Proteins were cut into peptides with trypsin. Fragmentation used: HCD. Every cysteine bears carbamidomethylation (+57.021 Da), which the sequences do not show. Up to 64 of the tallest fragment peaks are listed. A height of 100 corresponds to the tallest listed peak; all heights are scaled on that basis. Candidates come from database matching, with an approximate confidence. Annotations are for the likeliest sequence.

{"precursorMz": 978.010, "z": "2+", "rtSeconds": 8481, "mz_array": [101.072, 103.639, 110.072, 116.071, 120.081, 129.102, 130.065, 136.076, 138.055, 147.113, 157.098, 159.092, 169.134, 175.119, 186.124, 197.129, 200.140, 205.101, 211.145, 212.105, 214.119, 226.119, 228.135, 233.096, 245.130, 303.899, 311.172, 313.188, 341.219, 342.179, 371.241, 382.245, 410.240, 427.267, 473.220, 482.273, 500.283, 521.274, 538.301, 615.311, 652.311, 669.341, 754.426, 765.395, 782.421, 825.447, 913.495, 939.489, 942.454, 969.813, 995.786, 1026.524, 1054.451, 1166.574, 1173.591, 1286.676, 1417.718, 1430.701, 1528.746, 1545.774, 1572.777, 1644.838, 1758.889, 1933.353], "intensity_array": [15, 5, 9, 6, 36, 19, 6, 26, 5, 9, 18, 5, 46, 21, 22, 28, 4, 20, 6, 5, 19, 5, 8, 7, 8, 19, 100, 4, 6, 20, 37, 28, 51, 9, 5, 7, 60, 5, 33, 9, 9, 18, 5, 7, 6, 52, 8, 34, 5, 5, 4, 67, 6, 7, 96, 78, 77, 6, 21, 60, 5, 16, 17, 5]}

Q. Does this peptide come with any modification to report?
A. Negative.

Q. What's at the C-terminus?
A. R, arginine.

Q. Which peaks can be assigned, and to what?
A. 175.12 -> y1 +R | 371.24 -> y3 +PV | 500.28 -> y4 +E | 615.31 -> y5 +D | 825.45 -> y7 +PL | 939.49 -> y8 +N | 1026.52 -> y9 +S | 1173.59 -> y10 +F | 1286.68 -> y11 +L | 1417.72 -> y12 +M | 1545.77 -> y13 +Q | 1644.84 -> y14 +V | 1758.89 -> y15 +N | 197.13 -> b2 +PV | 311.17 -> b3 +N | 410.24 -> b4 +V | 538.30 -> b5 +Q | 669.34 -> b6 +M | 782.42 -> b7 +L | 482.27 -> y4-H2O | 1528.75 -> y13-NH3 | 521.27 -> b5-NH3 | 652.31 -> b6-NH3 | 765.40 -> b7-NH3 | 169.13 -> a2 | 382.25 -> a4 | 754.43 -> a7 | 186.12 -> internal-VN-CO | 200.14 -> internal-VQ-CO | 211.15 -> internal-PL | 212.11 -> internal-NP | 214.12 -> internal-VN | 228.14 -> internal-VQ | 313.19 -> internal-VNV | 342.18 -> internal-NVQ | 473.22 -> internal-NVQM | 101.07 -> imm Q | 120.08 -> imm F

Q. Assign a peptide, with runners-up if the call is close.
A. PVNVQMLFSNPLDEPVR
Reliability: 0.99
Other possibilities: none

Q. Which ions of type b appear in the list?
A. b2, b3, b4, b5, b6 and b7.

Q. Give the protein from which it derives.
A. Protein-glutamine gamma-glutamyltransferase E (TGM3, Q08188), residues 610 to 626.